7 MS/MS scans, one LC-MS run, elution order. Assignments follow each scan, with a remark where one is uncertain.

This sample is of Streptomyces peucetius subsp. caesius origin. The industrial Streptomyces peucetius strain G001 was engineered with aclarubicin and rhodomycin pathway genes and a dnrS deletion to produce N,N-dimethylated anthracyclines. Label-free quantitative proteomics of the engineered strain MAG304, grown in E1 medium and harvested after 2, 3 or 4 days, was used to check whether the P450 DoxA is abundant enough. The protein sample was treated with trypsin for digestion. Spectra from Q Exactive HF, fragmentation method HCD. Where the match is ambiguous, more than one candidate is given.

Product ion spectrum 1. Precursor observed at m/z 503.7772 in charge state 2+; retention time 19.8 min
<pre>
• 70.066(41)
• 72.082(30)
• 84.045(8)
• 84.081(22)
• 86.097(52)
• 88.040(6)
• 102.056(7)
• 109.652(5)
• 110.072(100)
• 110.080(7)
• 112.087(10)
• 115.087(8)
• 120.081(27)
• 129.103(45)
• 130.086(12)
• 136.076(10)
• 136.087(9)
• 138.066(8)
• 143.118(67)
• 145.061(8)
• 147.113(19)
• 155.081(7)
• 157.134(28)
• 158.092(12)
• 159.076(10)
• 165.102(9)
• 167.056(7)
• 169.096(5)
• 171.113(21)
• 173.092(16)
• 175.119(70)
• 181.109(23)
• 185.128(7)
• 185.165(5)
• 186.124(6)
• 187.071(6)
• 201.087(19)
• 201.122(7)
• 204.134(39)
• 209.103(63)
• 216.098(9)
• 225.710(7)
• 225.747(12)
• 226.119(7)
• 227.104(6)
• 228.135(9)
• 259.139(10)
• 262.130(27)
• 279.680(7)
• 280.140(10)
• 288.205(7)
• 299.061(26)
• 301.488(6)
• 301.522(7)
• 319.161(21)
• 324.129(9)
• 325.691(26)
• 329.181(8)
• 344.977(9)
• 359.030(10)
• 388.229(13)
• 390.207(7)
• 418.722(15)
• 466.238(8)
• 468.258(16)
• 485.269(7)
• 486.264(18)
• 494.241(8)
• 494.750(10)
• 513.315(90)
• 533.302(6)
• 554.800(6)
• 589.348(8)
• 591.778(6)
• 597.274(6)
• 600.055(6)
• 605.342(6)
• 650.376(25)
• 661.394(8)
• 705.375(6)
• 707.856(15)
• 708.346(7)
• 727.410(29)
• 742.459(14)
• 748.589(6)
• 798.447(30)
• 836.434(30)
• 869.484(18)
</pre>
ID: AVGEHPQLR
Conf.: fairly confident
PTMs: none | Bond coverage: 7 of 8
Matched peaks: {"110.07": "immonium H", "513.32": "y4", "175.12": "y1", "143.12": "a2", "86.10": "immonium L/I", "70.07": "immonium P", "836.43": "y7", "72.08": "immonium V", "325.69": "y5²⁺", "650.38": "y5", "171.11": "b2", "468.26": "y8²⁺", "418.72": "y7²⁺", "158.09": "y1-NH3", "112.09": "immonium R-NH3", "159.08": "internal GE-CO", "228.14": "b3", "324.13": "internal GEH", "494.24": "b5", "466.24": "a5", "84.05": "immonium E-H2O", "102.06": "immonium E", "288.21": "y2", "226.12": "internal PQ", "187.07": "internal GE"}

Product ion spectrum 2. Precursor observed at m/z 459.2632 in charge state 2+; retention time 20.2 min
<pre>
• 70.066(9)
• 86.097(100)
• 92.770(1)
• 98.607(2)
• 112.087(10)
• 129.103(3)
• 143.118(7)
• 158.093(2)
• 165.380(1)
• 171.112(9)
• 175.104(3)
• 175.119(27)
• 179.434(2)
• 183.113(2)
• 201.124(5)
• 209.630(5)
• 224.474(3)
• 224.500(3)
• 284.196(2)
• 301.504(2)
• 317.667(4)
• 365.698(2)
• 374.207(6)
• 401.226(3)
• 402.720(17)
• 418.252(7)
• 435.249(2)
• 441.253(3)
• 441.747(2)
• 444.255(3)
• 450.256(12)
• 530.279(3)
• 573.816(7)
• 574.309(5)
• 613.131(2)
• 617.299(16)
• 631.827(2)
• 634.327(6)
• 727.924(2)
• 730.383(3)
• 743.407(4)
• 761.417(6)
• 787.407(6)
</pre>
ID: LGISESRR
Conf.: leaning
Matched peaks: {"86.10": "immonium L/I", "175.12": "y1", "402.72": "y7²⁺", "617.30": "y5-NH3", "450.26": "parent-H2O²⁺", "112.09": "immonium R-NH3", "171.11": "b2", "143.12": "a2", "418.25": "y3", "634.33": "y5", "787.41": "y7-NH3", "374.21": "y6²⁺", "201.12": "internal IS", "317.67": "y5²⁺", "743.41": "b7", "401.23": "y3-NH3", "730.38": "y6-NH3", "365.70": "y6-NH3²⁺", "183.11": "internal IS-H2O", "158.09": "y1-NH3", "284.20": "b3"}

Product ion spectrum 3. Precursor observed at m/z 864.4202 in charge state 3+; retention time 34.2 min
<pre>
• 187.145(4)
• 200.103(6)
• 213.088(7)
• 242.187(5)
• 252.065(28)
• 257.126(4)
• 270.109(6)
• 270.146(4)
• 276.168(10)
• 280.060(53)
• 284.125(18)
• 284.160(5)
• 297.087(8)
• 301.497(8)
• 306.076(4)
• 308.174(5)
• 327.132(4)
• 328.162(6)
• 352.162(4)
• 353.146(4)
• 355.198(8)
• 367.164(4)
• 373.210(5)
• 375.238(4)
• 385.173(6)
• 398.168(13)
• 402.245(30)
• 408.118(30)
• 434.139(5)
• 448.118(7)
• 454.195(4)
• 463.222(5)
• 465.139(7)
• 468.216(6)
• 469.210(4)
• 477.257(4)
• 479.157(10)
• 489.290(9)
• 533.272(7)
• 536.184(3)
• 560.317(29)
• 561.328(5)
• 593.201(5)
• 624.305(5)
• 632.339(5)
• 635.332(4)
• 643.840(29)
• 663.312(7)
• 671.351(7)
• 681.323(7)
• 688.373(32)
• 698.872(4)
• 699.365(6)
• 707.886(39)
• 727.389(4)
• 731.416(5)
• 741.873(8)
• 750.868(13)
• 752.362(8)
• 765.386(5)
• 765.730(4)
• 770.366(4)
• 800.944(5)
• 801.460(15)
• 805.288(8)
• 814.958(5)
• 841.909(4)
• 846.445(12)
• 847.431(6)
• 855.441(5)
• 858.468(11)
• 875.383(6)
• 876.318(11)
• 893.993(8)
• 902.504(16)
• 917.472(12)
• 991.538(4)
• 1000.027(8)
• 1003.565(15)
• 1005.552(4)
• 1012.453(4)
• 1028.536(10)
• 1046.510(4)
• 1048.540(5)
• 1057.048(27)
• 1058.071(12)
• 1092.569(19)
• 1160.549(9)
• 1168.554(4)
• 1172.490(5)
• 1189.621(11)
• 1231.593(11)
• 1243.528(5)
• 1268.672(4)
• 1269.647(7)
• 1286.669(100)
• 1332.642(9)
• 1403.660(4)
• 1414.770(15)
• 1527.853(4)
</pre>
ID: no confident match

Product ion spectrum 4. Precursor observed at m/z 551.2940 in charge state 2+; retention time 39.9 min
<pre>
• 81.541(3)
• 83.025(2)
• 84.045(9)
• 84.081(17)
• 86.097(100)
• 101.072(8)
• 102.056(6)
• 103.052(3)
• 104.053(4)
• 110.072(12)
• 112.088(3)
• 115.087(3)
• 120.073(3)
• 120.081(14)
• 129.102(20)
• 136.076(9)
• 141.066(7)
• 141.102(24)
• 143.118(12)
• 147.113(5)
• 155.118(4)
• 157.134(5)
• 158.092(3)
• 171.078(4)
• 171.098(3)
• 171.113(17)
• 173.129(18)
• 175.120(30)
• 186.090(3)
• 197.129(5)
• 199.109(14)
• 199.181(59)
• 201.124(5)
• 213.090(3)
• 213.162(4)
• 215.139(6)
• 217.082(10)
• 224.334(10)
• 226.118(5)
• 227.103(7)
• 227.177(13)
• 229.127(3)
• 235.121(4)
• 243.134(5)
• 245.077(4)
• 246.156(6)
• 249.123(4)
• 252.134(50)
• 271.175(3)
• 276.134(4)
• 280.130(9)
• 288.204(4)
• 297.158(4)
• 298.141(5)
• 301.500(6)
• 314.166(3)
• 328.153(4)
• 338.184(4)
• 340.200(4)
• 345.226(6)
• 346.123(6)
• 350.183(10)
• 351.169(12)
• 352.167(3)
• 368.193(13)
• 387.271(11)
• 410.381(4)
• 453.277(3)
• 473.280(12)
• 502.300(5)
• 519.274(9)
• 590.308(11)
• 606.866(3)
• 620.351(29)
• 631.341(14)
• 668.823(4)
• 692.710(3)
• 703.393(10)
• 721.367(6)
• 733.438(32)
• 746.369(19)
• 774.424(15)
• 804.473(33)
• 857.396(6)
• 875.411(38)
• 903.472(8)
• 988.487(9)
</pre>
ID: LLEDEDVLR
Conf.: confident
PTMs: none | Bond coverage: 8 of 8
Matched peaks: {"86.10": "immonium L/I", "199.18": "a2", "875.41": "y7", "175.12": "y1", "746.37": "y6", "631.34": "y5", "227.18": "b2", "387.27": "y3", "84.05": "immonium E-H2O", "988.49": "y8", "857.40": "y7-H2O", "102.06": "immonium E", "502.30": "y4", "288.20": "y2", "112.09": "immonium R-NH3", "158.09": "y1-NH3", "271.18": "y2-NH3"}

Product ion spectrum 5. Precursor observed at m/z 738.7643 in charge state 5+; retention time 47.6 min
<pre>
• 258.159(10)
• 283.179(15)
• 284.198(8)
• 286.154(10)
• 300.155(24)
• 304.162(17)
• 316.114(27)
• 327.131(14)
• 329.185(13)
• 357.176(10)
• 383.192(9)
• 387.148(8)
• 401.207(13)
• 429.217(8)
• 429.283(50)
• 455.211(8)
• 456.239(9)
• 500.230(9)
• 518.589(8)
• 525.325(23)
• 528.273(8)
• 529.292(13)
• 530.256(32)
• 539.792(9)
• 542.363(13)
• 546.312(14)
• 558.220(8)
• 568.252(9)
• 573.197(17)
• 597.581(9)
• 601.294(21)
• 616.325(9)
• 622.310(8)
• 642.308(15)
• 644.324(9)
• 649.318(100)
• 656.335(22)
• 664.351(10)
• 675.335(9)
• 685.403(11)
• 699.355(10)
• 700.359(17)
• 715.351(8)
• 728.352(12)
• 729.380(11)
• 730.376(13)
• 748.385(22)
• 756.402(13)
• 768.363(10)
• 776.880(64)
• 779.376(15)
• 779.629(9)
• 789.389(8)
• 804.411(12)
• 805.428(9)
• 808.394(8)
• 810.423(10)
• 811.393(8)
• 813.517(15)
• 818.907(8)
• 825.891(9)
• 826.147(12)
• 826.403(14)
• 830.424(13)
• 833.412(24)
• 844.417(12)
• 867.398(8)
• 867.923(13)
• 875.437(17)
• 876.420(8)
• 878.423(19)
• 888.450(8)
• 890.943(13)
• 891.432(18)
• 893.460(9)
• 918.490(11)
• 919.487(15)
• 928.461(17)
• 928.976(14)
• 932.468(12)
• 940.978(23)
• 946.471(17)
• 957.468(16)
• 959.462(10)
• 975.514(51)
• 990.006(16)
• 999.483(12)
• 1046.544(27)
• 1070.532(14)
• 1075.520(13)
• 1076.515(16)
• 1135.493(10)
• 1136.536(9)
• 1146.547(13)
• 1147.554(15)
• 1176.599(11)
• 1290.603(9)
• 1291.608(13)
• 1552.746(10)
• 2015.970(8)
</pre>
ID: none found

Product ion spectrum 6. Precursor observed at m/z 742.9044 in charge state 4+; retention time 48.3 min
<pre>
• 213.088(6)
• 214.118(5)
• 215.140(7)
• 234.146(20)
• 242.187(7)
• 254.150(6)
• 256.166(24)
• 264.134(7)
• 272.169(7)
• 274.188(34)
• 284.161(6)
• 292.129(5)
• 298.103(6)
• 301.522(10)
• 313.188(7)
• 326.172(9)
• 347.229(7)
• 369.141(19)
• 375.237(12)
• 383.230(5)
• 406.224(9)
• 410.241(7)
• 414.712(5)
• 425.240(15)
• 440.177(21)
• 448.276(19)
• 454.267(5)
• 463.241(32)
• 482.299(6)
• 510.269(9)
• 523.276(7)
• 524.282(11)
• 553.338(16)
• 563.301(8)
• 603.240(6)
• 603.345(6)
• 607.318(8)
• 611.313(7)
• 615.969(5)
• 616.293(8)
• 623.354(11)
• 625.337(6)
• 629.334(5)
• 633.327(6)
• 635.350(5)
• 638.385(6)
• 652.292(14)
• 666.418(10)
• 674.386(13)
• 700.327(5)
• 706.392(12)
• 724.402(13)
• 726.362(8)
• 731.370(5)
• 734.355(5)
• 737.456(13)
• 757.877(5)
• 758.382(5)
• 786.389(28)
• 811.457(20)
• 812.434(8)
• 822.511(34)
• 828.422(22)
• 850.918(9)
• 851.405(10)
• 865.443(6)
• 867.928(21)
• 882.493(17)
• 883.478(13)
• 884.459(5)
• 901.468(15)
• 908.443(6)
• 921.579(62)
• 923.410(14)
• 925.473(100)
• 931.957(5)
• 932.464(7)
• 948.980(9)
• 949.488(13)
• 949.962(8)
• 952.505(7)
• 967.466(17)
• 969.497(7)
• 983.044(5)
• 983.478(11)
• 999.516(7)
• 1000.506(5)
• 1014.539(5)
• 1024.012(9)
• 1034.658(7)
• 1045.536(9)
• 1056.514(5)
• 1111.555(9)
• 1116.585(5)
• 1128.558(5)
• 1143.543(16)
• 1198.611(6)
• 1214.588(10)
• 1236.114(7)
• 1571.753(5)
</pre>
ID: none found

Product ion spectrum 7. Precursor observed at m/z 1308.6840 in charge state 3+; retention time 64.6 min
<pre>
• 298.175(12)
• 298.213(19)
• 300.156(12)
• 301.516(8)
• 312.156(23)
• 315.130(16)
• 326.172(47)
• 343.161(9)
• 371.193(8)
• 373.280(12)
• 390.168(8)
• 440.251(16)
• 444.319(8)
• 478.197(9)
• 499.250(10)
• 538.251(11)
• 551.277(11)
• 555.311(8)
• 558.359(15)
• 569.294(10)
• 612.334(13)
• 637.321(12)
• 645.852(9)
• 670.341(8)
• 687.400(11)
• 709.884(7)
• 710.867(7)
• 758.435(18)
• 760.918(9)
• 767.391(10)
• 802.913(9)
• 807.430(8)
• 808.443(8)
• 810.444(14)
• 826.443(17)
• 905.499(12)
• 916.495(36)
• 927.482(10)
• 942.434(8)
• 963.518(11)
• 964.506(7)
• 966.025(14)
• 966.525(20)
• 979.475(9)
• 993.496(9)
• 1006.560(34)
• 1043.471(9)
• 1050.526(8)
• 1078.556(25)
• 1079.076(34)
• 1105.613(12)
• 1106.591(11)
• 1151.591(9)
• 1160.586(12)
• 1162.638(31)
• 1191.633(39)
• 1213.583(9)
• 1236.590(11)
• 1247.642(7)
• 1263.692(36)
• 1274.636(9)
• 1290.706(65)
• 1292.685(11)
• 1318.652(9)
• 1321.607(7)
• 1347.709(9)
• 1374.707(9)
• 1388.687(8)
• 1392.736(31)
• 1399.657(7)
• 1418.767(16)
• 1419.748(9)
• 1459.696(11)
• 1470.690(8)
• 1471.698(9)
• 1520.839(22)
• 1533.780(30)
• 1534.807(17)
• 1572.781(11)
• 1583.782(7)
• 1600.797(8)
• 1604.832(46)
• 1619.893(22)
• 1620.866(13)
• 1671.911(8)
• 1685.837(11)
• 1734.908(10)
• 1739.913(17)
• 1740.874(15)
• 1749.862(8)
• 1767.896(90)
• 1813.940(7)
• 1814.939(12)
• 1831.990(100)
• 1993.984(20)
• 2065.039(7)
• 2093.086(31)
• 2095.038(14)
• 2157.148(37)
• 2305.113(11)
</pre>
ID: AILADAGLTHDLVGADAYPEVPDVKETGVTFAENALLK
Conf.: confident
PTMs: none | Bond coverage: 28 of 37
Matched peaks: {"1831.99": "y17", "1767.90": "b18", "1290.71": "b13", "326.17": "internal PEV", "1604.83": "b17", "1191.63": "b12", "2157.15": "y20", "916.50": "y17²⁺", "1263.69": "y12", "1006.56": "y9", "1079.08": "y20²⁺", "1392.74": "y13", "2093.09": "b21", "1162.64": "y11", "1533.78": "b16", "1078.56": "b11", "312.16": "internal VPD", "1520.84": "y14", "1619.89": "y15", "1993.98": "b20", "966.53": "y18²⁺ iso1", "298.21": "b3", "758.44": "y7", "1418.77": "b15", "315.13": "internal AEN", "440.25": "internal PDVK", "1740.87": "b34²⁺", "558.36": "y5", "810.44": "y15²⁺", "966.03": "y18²⁺", "612.33": "b7", "300.16": "internal LAD", "1105.61": "y10", "1814.94": "y17-NH3", "905.50": "y8", "373.28": "y3", "637.32": "internal PEVPDV", "1160.59": "y21²⁺", "2305.11": "b23", "687.40": "y6", "963.52": "b10", "538.25": "internal PEVPD", "767.39": "b16²⁺", "569.29": "internal PDVKE", "1734.91": "y16", "760.92": "y14²⁺", "1347.71": "b14", "1151.59": "y21-H2O²⁺", "343.16": "internal VGAD", "802.91": "b17²⁺", "645.85": "b13²⁺", "1374.71": "y13-H2O", "444.32": "y4", "390.17": "internal YPE", "670.34": "internal PDVKET", "808.44": "b9-H2O", "555.31": "b6", "1749.86": "b18-H2O", "371.19": "internal LADA", "709.88": "b15²⁺", "1583.78": "b31²⁺", "1813.94": "y35²⁺"}